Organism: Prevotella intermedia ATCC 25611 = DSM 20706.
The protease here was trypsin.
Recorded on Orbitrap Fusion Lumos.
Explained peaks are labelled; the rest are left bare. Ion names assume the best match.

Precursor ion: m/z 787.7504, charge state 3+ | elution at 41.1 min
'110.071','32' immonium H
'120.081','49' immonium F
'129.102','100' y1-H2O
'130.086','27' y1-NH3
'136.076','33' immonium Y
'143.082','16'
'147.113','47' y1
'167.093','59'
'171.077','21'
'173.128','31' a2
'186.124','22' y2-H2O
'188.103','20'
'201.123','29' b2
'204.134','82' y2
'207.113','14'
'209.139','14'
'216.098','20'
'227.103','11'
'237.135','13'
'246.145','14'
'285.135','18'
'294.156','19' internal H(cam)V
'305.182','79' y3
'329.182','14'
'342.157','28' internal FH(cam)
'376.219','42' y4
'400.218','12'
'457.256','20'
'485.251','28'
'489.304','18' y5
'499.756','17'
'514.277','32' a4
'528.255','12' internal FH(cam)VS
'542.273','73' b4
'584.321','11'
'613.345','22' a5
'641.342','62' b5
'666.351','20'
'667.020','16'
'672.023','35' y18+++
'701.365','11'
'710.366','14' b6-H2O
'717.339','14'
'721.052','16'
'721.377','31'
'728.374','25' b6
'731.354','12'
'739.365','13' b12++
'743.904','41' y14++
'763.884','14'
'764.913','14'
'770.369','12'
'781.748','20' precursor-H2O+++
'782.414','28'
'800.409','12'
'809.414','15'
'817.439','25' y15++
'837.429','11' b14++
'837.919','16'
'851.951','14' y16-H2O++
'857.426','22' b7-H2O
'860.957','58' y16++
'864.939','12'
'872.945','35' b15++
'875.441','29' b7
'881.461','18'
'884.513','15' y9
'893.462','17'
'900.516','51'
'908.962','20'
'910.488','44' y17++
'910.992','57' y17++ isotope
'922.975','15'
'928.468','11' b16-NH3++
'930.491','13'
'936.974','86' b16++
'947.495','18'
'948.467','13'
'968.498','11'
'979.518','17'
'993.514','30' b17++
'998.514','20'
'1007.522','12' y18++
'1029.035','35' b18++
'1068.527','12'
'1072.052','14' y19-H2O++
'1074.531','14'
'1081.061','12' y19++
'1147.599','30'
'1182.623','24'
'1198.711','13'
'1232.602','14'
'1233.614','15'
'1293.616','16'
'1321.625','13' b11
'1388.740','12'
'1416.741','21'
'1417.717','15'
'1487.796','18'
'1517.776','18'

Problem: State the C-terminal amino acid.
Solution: Lysine, symbol K.

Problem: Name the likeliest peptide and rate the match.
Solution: SLFH(cam)VSFPYADRPVAQIATGK
Probability: 0.90